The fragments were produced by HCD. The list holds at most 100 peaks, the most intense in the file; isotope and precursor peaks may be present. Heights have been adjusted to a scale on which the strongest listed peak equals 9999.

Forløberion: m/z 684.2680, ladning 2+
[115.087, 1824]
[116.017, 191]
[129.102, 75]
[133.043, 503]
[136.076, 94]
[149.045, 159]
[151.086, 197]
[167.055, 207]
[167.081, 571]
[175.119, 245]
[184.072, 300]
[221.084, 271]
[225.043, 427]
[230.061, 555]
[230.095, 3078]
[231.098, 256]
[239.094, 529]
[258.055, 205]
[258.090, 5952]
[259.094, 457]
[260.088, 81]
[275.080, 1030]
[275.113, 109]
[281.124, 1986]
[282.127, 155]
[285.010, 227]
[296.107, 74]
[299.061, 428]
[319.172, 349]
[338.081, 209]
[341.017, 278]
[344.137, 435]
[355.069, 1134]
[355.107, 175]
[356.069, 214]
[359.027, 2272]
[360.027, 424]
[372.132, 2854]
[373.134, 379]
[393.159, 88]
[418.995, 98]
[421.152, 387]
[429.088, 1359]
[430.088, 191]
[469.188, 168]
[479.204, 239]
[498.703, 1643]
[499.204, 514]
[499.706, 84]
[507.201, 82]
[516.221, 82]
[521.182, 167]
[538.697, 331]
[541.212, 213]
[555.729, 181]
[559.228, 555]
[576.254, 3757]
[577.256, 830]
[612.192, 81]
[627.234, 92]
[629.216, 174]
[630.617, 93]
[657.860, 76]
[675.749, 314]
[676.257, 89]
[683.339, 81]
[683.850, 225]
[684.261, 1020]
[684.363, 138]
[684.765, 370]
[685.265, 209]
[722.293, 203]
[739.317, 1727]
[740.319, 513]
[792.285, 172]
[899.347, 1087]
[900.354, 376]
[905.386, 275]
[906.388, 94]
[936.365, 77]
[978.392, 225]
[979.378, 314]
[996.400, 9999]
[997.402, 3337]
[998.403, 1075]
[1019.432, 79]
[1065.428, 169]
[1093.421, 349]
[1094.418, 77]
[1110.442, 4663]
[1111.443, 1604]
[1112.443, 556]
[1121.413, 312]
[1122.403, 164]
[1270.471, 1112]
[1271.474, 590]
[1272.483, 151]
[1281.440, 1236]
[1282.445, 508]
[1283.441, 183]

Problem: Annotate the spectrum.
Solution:
mz,ion
175.12,y1
319.17,y3
479.20,y4
576.25,y5
739.32,y6
899.35,y7
996.40,y8
498.70,y8^2
1110.44,y9
555.73,y9^2
1270.47,y10
258.09,b2
372.13,b3
469.19,b4
629.22,b5
792.29,b6
559.23,y5-NH3
722.29,y6-NH3
978.39,y8-H2O
979.38,y8-NH3
1093.42,y9-NH3
355.11,b3-NH3
612.19,b5-NH3
230.10,a2
344.14,a3
675.75,prec-NH3^2
684.26,prec^2
275.08,int(C(+57.02)N)
421.15,int(PC(+57.02)Y)
133.04,imm. C(cam)
136.08,imm. Y
231.10,a2 M+1
259.09,b2 M+1
373.13,b3 M+1
499.20,y8^2 M+1
499.71,y8^2 M+2
577.26,y5 M+1
684.77,prec^2 M+1
685.27,prec^2 M+2
740.32,y6 M+1
900.35,y7 M+1
997.40,y8 M+1
998.40,y8 M+2
1094.42,y9-NH3 M+1
1111.44,y9 M+1
1112.44,y9 M+2
1271.47,y10 M+1
1272.48,y10 M+2

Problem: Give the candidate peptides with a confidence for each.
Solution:
1) PC(+57.02)NPC(+57.02)YPC(+57.02)GSR	0.99

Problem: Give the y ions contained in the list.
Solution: y1, y3, y4, y5, y6, y7, y8, y9 and y10.

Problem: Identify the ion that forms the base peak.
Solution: m/z 996.400 = y8; the last 8 residues (PCYPCGSR), charge 1+.